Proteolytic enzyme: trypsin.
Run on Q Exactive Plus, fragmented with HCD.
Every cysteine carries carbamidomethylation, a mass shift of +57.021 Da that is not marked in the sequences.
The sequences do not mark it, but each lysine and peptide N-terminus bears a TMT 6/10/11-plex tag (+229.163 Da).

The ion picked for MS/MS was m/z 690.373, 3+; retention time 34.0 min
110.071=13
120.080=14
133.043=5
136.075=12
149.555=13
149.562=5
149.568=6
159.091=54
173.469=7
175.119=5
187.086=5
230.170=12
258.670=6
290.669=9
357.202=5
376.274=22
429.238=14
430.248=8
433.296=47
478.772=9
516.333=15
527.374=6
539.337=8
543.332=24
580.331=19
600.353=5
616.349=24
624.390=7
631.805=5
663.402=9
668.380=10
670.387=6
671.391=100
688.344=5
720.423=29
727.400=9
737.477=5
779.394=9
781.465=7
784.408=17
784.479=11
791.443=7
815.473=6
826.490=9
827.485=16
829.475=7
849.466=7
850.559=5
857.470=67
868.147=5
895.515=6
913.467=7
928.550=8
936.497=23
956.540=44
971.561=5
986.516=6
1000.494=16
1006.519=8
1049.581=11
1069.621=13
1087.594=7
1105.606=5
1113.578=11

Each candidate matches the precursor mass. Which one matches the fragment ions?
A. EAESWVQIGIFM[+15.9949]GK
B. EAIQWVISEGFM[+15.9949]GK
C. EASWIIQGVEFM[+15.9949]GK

B, peptide EAIQWVISEGFM[+15.9949]GK. Per candidate, the matched b and y ions number 6 for A, 14 for B and 6 for C.

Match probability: 99%
Annotation:
671.391 b4
857.470 b5
159.091 Imm-W
433.296 y2
956.540 b6
720.423 y5-CH4SO
543.332 b3
936.497 y7-CH4SO
376.274 y1
580.331 y3
1000.494 y7
516.333 y3-CH4SO
120.080 Imm-F
1069.621 b7
230.170 tag ion
1049.581 y8-CH4SO
1113.578 y8
663.402 y4-CH4SO
290.669 y3^2
727.400 y4
430.248 b2
849.466 y6-CH4SO
829.475 a5
913.467 y6
258.670 y3-CH4SO^2